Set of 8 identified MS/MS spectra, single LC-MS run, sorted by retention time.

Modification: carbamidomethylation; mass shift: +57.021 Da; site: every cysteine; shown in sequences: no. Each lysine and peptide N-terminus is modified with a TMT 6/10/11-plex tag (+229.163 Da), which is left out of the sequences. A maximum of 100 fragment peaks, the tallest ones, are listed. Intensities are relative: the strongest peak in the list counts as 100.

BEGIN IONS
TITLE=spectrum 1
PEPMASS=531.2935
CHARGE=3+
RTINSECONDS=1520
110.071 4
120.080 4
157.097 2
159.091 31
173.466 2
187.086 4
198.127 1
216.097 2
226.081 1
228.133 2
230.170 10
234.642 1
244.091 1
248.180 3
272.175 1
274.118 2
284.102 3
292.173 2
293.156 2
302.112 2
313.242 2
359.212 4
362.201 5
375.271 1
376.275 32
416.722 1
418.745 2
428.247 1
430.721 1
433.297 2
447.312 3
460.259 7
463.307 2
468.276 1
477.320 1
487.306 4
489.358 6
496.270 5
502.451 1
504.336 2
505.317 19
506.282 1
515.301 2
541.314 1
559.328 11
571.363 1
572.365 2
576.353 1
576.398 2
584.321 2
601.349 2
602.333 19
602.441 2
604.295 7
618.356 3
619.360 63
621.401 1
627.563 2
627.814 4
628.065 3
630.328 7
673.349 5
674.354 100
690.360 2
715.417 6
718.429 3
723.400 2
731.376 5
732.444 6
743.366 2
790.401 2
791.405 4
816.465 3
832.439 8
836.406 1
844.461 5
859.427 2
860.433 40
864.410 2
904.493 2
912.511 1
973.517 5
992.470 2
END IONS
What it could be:
1. ETVDWLNEK	firm
Error: -4.5 ppm; Bonds covered: 8 of 8; Species: Chaetomium thermophilum; Precursor neutral mass: 1590.859 Da
Ions assigned:
m/z 376.275: y1
m/z 505.317: y2
m/z 619.360: y3
m/z 732.444: y4
m/z 359.212: b1
m/z 460.259: b2
m/z 559.328: b3
m/z 674.354: b4
m/z 860.433: b5
m/z 973.517: b6
m/z 487.306: y2-H2O
m/z 601.349: y3-H2O
m/z 602.333: y3-NH3
m/z 715.417: y4-NH3
m/z 541.314: b3-H2O
m/z 832.439: a5
m/z 216.097: internal NE-CO
m/z 226.081: internal NE-H2O
m/z 228.133: internal LN
m/z 244.091: internal NE
m/z 274.118: internal DW-CO
m/z 302.112: internal DW
m/z 159.091: W immonium
m/z 230.170: cleaved tag

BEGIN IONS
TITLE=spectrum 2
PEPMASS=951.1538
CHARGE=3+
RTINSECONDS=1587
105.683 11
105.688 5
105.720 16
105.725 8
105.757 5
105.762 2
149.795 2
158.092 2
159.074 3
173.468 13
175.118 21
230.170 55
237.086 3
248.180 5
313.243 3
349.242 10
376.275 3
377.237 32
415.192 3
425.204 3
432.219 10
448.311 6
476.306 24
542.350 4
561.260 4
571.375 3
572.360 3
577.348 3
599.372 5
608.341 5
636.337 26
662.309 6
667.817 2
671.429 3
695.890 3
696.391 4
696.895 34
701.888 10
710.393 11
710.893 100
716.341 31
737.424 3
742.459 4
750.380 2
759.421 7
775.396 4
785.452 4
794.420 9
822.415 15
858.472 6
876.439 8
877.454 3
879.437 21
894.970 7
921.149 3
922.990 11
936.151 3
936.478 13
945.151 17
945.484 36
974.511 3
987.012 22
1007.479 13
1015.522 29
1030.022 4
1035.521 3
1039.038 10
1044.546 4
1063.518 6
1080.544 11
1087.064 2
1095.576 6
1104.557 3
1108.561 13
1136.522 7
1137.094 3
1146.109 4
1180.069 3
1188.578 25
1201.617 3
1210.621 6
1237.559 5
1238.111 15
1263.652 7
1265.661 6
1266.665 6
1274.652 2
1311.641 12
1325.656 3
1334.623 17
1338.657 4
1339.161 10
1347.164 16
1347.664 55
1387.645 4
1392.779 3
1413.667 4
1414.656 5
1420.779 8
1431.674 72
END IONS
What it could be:
1. FVCWGPSKPPTEMTLTEQER	firm
Error: -1.9 ppm; Bonds covered: 18 of 19; Species: Chaetomium thermophilum; Precursor neutral mass: 2850.440 Da
Ions assigned:
m/z 175.118: y1
m/z 432.219: y3
m/z 561.260: y4
m/z 662.309: y5
m/z 775.396: y6
m/z 876.439: y7
m/z 1007.479: y8
m/z 1136.522: y9
m/z 1237.559: y10
m/z 1334.623: y11
m/z 667.817: y11²⁺
m/z 1431.674: y12
m/z 716.341: y12²⁺
m/z 894.970: y13²⁺
m/z 987.012: y15²⁺
m/z 1015.522: y16²⁺
m/z 1108.561: y17²⁺
m/z 1188.578: y18²⁺
m/z 1238.111: y19²⁺
m/z 377.237: b1
m/z 476.306: b2
m/z 636.337: b3
m/z 822.415: b4
m/z 879.437: b5
m/z 1063.518: b7
m/z 1420.779: b8
m/z 710.893: b8²⁺
m/z 759.421: b9²⁺
m/z 858.472: b11²⁺
m/z 922.990: b12²⁺
m/z 1039.038: b14²⁺
m/z 1095.576: b15²⁺
m/z 1146.109: b16²⁺
m/z 1210.621: b17²⁺
m/z 1274.652: b18²⁺
m/z 1339.161: b19²⁺
m/z 158.092: y1-NH3
m/z 415.192: y3-NH3
m/z 1413.667: y12-H2O
m/z 1414.656: y12-NH3
m/z 1180.069: y18-NH3²⁺
m/z 701.888: b8-H2O²⁺
m/z 1030.022: b14-H2O²⁺
m/z 1087.064: b15-NH3²⁺
m/z 1137.094: b16-H2O²⁺
m/z 1201.617: b17-H2O²⁺
m/z 349.242: a1
m/z 448.311: a2
m/z 608.341: a3
m/z 794.420: a4
m/z 1035.521: a7
m/z 1392.779: a8
m/z 945.151: precursor-H2O³⁺
m/z 945.484: precursor-NH3³⁺
m/z 425.204: internal PPTE
m/z 542.350: internal PSK
m/z 599.372: internal GPSK
m/z 230.170: cleaved tag

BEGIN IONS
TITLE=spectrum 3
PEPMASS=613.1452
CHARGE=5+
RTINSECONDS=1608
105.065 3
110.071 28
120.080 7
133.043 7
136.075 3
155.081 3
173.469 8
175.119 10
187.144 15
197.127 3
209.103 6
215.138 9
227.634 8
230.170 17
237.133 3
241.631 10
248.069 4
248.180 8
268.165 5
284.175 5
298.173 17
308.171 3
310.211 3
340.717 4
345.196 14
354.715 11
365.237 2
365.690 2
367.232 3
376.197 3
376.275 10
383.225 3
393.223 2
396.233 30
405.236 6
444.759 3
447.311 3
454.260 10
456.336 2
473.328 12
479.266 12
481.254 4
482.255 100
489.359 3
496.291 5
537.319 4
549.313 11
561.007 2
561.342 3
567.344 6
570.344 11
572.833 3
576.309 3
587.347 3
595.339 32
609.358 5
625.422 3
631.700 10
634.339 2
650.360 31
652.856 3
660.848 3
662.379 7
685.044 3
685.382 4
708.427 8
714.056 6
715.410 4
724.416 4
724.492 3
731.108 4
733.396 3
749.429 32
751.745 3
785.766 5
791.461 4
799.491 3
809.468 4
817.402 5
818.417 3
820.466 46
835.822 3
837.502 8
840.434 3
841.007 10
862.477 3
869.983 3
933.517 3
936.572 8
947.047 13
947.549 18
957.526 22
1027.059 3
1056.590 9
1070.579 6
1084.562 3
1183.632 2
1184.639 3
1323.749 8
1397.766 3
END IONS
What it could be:
1. DHILTLSCPDKPGIVHAVTGVFAR	firm
Error: -1.7 ppm; Bonds covered: 18 of 23; Species: Chaetomium thermophilum; Precursor neutral mass: 3060.690 Da
Ions assigned:
m/z 175.119: y1
m/z 393.223: y3
m/z 549.313: y5
m/z 650.360: y6
m/z 749.429: y7
m/z 820.466: y8
m/z 957.526: y9
m/z 479.266: y9²⁺
m/z 1056.590: y10
m/z 1323.749: y13
m/z 662.379: y13²⁺
m/z 841.007: y14²⁺
m/z 561.007: y14³⁺
m/z 947.047: y16²⁺
m/z 631.700: y16³⁺
m/z 1027.059: y17²⁺
m/z 685.044: y17³⁺
m/z 1070.579: y18²⁺
m/z 714.056: y18³⁺
m/z 751.745: y19³⁺
m/z 345.196: b1
m/z 482.255: b2
m/z 241.631: b2²⁺
m/z 595.339: b3
m/z 298.173: b3²⁺
m/z 708.427: b4
m/z 354.715: b4²⁺
m/z 809.468: b5
m/z 405.236: b5²⁺
m/z 869.983: b11²⁺
m/z 376.197: y3-NH3
m/z 791.461: b5-H2O
m/z 396.233: b5-H2O²⁺
m/z 496.291: b7-H2O²⁺
m/z 576.309: b8-H2O²⁺
m/z 454.260: a2
m/z 567.344: a3
m/z 155.081: internal PG
m/z 187.144: internal LT-CO
m/z 197.127: internal LT-H2O
m/z 209.103: internal HA
m/z 215.138: internal LT
m/z 237.133: internal VH
m/z 248.069: internal SC
m/z 268.165: internal PGI
m/z 308.171: internal VHA
m/z 367.232: internal PGIV
m/z 570.344: internal PDK
m/z 625.422: internal KPGI
m/z 724.416: internal PDKPG
m/z 837.502: internal PDKPGI
m/z 110.071: H immonium
m/z 120.080: F immonium
m/z 133.043: C(cam) immonium
m/z 230.170: cleaved tag
m/z 561.342: y14³⁺ isotope
m/z 685.382: y17³⁺ isotope
m/z 947.549: y16²⁺ isotope

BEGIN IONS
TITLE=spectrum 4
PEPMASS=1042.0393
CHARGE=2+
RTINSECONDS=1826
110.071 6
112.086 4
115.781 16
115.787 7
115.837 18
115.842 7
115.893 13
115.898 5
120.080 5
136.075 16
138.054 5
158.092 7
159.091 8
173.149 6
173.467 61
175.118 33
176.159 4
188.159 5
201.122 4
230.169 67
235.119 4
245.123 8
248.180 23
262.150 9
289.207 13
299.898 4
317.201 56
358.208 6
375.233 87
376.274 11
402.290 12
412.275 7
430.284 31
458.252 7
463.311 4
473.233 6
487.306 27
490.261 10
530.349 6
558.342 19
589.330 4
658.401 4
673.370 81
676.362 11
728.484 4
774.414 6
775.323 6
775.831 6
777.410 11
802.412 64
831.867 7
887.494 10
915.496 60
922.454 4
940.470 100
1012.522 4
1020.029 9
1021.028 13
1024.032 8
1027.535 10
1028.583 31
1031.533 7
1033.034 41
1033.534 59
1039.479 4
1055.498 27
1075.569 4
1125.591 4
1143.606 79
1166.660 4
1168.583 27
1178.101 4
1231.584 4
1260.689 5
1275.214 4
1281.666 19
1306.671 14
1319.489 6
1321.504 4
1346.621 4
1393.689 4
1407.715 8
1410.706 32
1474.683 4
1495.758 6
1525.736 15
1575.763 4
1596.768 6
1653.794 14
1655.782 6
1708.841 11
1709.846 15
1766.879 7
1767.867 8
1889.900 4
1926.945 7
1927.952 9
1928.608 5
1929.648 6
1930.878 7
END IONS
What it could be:
1. SLGADEIIDYTSVDLSR	firm
Error: -2.1 ppm; Bonds covered: 16 of 16; Species: Chaetomium thermophilum; Precursor neutral mass: 2082.064 Da
Ions assigned:
m/z 175.118: y1
m/z 262.150: y2
m/z 375.233: y3
m/z 490.261: y4
m/z 589.330: y5
m/z 676.362: y6
m/z 777.410: y7
m/z 940.470: y8
m/z 1055.498: y9
m/z 1168.583: y10
m/z 1281.666: y11
m/z 1410.706: y12
m/z 1525.736: y13
m/z 1596.768: y14
m/z 1653.794: y15
m/z 1766.879: y16
m/z 317.201: b1
m/z 430.284: b2
m/z 487.306: b3
m/z 558.342: b4
m/z 673.370: b5
m/z 802.412: b6
m/z 915.496: b7
m/z 1028.583: b8
m/z 1143.606: b9
m/z 1306.671: b10
m/z 1407.715: b11
m/z 1708.841: b14
m/z 158.092: y1-NH3
m/z 245.123: y2-NH3
m/z 358.208: y3-NH3
m/z 473.233: y4-NH3
m/z 922.454: y8-H2O
m/z 1393.689: y12-NH3
m/z 412.275: b2-H2O
m/z 1125.591: b9-H2O
m/z 289.207: a1
m/z 402.290: a2
m/z 530.349: a4
m/z 774.414: a6
m/z 1033.034: precursor-H2O²⁺
m/z 1033.534: precursor-NH3²⁺
m/z 201.122: internal LS
m/z 112.086: R-NH3 immonium
m/z 136.075: Y immonium
m/z 230.169: cleaved tag
m/z 1709.846: b14 isotope

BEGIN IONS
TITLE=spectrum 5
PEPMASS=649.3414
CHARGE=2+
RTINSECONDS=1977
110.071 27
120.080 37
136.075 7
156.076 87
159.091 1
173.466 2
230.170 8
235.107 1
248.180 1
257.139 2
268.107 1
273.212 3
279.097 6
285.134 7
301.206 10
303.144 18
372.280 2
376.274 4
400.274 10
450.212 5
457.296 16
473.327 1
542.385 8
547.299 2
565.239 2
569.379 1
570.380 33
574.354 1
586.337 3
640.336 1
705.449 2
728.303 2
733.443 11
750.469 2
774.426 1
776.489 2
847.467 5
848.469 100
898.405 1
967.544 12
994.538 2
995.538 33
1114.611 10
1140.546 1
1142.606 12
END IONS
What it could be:
1. AVGIYDFFH	firm
Error: -1.8 ppm; Bonds covered: 8 of 8; Species: Chaetomium thermophilum; Precursor neutral mass: 1296.668 Da
Ions assigned:
m/z 156.076: y1
m/z 303.144: y2
m/z 450.212: y3
m/z 565.239: y4
m/z 728.303: y5
m/z 898.405: y7
m/z 301.206: b1
m/z 400.274: b2
m/z 457.296: b3
m/z 570.380: b4
m/z 733.443: b5
m/z 848.469: b6
m/z 995.538: b7
m/z 1142.606: b8
m/z 285.134: y2-H2O
m/z 273.212: a1
m/z 372.280: a2
m/z 542.385: a4
m/z 705.449: a5
m/z 967.544: a7
m/z 1114.611: a8
m/z 640.336: precursor-H2O²⁺
m/z 279.097: internal YD
m/z 110.071: H immonium
m/z 120.080: F immonium
m/z 136.075: Y immonium
m/z 230.170: cleaved tag

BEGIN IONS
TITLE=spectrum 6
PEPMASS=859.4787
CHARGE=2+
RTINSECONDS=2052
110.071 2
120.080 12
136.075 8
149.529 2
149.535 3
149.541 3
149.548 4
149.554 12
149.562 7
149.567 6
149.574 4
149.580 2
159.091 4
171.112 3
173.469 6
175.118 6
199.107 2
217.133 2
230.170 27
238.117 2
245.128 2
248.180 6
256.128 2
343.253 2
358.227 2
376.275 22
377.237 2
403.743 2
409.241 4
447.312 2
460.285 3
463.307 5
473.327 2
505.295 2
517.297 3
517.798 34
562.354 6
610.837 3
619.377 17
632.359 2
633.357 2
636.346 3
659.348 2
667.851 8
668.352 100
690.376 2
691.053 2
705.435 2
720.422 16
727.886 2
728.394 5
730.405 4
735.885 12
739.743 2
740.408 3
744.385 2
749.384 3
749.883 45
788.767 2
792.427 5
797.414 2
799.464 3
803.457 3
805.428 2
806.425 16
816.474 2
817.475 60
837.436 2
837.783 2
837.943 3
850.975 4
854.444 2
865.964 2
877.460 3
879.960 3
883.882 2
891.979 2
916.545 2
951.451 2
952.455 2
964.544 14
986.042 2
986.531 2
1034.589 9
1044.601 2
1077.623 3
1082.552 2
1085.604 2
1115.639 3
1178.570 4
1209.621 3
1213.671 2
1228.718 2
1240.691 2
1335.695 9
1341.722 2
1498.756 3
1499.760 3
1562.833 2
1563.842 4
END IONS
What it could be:
1. FQQGLLQALWER	good
Error: -5.0 ppm; Bonds covered: 10 of 11; Species: Chaetomium thermophilum; Precursor neutral mass: 1716.943 Da
Ions assigned:
m/z 175.118: y1
m/z 1085.604: y9
m/z 1213.671: y10
m/z 1341.722: y11
m/z 377.237: b1
m/z 505.295: b2
m/z 633.357: b3
m/z 690.376: b4
m/z 803.457: b5
m/z 916.545: b6
m/z 1044.601: b7
m/z 1115.639: b8
m/z 1228.718: b9
m/z 850.975: precursor-NH3²⁺
m/z 120.080: F immonium
m/z 159.091: W immonium
m/z 230.170: cleaved tag

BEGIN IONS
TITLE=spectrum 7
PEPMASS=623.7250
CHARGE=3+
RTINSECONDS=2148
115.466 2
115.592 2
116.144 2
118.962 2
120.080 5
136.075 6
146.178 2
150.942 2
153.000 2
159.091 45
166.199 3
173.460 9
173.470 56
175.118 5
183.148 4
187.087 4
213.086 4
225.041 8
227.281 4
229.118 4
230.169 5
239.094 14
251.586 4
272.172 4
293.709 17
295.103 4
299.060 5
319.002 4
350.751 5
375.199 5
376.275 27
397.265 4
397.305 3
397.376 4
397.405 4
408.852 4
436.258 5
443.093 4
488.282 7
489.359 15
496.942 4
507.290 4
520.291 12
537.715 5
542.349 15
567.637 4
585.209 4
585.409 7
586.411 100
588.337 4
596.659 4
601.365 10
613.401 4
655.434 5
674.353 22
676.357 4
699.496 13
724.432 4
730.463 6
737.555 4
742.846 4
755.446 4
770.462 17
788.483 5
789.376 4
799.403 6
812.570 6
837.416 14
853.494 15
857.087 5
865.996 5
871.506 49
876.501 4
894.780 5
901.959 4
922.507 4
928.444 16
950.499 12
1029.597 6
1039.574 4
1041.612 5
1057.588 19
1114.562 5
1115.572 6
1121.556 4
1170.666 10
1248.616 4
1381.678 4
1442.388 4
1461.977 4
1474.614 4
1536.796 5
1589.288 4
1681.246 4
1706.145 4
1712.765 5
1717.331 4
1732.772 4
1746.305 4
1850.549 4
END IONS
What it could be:
1. VGGVLDTWLLPLK	firm
Error: -0.5 ppm; Bonds covered: 9 of 12; Species: Chaetomium thermophilum; Precursor neutral mass: 1868.153 Da
Ions assigned:
m/z 376.275: y1
m/z 489.359: y2
m/z 586.411: y3
m/z 293.709: y3²⁺
m/z 699.496: y4
m/z 542.349: b4
m/z 655.434: b5
m/z 770.462: b6
m/z 871.506: b7
m/z 1057.588: b8
m/z 1170.666: b9
m/z 853.494: b7-H2O
m/z 1039.574: b8-H2O
m/z 1029.597: a8
m/z 229.118: internal LD
m/z 159.091: W immonium
m/z 230.169: cleaved tag

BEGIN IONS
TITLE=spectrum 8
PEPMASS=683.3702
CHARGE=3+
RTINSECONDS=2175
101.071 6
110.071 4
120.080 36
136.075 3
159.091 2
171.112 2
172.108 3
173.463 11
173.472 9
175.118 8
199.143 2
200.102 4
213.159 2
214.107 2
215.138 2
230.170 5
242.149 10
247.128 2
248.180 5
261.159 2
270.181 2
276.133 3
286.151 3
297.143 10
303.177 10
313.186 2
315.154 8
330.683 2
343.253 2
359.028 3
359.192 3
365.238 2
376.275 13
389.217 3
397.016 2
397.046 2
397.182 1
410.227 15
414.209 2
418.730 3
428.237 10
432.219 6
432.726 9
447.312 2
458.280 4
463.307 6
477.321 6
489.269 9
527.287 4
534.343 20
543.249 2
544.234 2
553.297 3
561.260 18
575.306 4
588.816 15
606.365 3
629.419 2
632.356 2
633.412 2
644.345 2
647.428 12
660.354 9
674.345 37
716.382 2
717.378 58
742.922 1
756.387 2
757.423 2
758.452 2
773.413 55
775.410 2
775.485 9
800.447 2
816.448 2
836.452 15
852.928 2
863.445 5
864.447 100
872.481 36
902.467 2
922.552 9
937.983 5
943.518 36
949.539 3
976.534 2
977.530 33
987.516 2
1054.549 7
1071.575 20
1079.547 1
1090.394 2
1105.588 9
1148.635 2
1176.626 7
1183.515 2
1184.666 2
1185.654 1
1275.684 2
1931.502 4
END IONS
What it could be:
1. LDMAGFLQAVVLEEQR	firm
Error: -4.3 ppm; Bonds covered: 14 of 15; Species: Chaetomium thermophilum; Precursor neutral mass: 2047.089 Da
Ions assigned:
m/z 175.118: y1
m/z 303.177: y2
m/z 432.219: y3
m/z 561.260: y4
m/z 674.345: y5
m/z 773.413: y6
m/z 872.481: y7
m/z 943.518: y8
m/z 1071.575: y9
m/z 1184.666: y10
m/z 343.253: b1
m/z 458.280: b2
m/z 660.354: b4
m/z 717.378: b5
m/z 864.447: b6
m/z 977.530: b7
m/z 1105.588: b8
m/z 1176.626: b9
m/z 1275.684: b10
m/z 286.151: y2-NH3
m/z 414.209: y3-H2O
m/z 543.249: y4-H2O
m/z 544.234: y4-NH3
m/z 756.387: y6-NH3
m/z 1054.549: y9-NH3
m/z 527.287: y9-H2O²⁺
m/z 836.452: a6
m/z 949.539: a7
m/z 1148.635: a9
m/z 171.112: internal AV
m/z 172.108: internal QA-CO
m/z 199.143: internal VV
m/z 200.102: internal QA
m/z 213.159: internal VL
m/z 242.149: internal LQ
m/z 261.159: internal FL
m/z 270.181: internal AVV
m/z 276.133: internal AGF
m/z 313.186: internal LQA
m/z 389.217: internal FLQ
m/z 101.071: Q immonium
m/z 120.080: F immonium
m/z 230.170: cleaved tag

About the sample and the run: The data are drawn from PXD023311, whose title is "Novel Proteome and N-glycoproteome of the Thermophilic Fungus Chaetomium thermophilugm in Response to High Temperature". Taxonomy: Thermochaetoides thermophila. Recorded for this sample: strain: CGMCC 3.17990; material: mycelium; medium: CCM medium; time: 3 days growth; temperature: 30, 50 and 55 °C mixed in one TMT set; fraction: 10. Protease: trypsin. MS instrument: Q Exactive Plus | fragmentation: HCD.